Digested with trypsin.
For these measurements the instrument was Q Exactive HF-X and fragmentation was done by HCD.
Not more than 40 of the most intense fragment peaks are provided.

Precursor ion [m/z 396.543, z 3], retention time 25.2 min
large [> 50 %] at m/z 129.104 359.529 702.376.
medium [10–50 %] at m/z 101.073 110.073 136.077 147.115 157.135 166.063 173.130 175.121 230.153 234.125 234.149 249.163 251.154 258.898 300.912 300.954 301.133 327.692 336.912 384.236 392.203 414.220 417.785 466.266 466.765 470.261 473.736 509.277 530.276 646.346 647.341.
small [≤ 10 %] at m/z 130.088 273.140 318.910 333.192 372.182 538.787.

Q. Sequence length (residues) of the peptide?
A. Number of residues: 10.

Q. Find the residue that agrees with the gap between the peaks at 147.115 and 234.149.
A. Gap of 87.034 observed, consistent with residue mass 87.032 for serine (S).

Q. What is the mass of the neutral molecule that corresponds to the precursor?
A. Using (m/z − 1.00728) × 3, the mass is 1186.607 Da.

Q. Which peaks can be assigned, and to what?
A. y1 +K 147.115 | y2 +S 234.149 | y4 +FQ 509.277 | y5 +H 646.346 | y6^2+ +H 392.203 | y7^2+ +Y 473.736 | y8^2+ +I 530.276 | y1-H2O 129.104 | y1-NH3 130.088 | a2 101.073 | int IYH 414.220 | H immonium 110.073 | Y immonium 136.077

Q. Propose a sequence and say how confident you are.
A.
* GAIYHHFQSK - very strong